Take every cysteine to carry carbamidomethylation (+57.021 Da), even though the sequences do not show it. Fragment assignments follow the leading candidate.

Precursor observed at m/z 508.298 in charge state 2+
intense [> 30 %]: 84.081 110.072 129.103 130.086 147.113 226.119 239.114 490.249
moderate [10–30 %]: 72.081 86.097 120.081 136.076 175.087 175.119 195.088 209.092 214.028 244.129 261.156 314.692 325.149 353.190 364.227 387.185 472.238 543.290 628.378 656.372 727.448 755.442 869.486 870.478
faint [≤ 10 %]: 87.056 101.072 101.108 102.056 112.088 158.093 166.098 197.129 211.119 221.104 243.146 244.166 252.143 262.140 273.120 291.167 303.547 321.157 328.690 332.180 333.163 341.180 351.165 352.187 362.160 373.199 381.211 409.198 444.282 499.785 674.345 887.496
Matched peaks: {"147.113": "y1 +K", "261.156": "y2 +N", "887.496": "y7", "543.290": "b4", "656.372": "b5 +L", "328.690": "b5++", "755.442": "b6 +V", "869.486": "b7 +N", "129.103": "y1-H2O", "130.086": "y1-NH3", "243.146": "y2-H2O", "244.129": "y2-NH3", "101.108": "a1", "628.378": "a5", "727.448": "a6", "499.785": "parent-NH3++", "72.081": "imm(V)", "84.081": "imm(K-NH3)", "86.097": "imm(L/I)", "87.056": "imm(N)", "102.056": "imm(E)", "112.088": "imm(R-NH3)"}
Putative peptide: KREELVNK [99%]
PTMs: none
Elemental formula: C43H78N14O14
Intensity explained: 49%
Backbone bonds with an ion: 5 of 7
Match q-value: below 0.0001
Protein match: Small ribosomal subunit protein uS14A (rpsN, P66414)
Protein's organism: Staphylococcus aureus
Measured neutral mass: 1014.581 Da
Order not shown by the fragments: R2-E4

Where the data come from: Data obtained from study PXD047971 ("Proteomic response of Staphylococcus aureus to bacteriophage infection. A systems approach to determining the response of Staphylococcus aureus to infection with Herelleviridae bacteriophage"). The sample was sourced from Staphylococcus aureus. Sample details: strain: SA191REV (sequence type 239); material: cells; medium: LB. The sample was digested using trypsin. Analysis was carried out on Q Exactive HF.